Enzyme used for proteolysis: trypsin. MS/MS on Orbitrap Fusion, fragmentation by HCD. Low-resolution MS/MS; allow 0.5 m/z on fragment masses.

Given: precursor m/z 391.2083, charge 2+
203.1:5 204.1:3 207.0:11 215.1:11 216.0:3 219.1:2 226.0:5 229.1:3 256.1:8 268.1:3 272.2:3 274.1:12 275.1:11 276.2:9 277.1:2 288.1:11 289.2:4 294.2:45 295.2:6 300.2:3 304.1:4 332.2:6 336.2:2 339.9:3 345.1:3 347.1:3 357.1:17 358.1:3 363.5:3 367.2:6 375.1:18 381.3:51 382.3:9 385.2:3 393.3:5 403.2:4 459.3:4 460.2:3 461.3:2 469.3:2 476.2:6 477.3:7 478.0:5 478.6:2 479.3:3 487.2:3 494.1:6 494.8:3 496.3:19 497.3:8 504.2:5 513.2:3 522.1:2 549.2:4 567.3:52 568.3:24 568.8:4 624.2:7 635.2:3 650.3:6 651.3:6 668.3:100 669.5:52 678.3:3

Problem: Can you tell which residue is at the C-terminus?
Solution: Lysine (K)

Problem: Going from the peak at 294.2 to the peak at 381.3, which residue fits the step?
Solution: The peaks are 87.1 apart, matching serine (S) with residue mass 87.0.

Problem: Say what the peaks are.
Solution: 294.2 (y2), 381.3 (y3), 496.3 (y4), 567.3 (y5), 668.3 (y6), 215.1 (b2), 635.2 (b6), 479.3 (y4-NH3), 650.3 (y6-H2O), 268.1 (b3-H2O), 497.3 (y4 isotope), 568.3 (y5 isotope), 669.5 (y6 isotope)

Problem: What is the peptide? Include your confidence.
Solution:
#1 ITADSFK 99%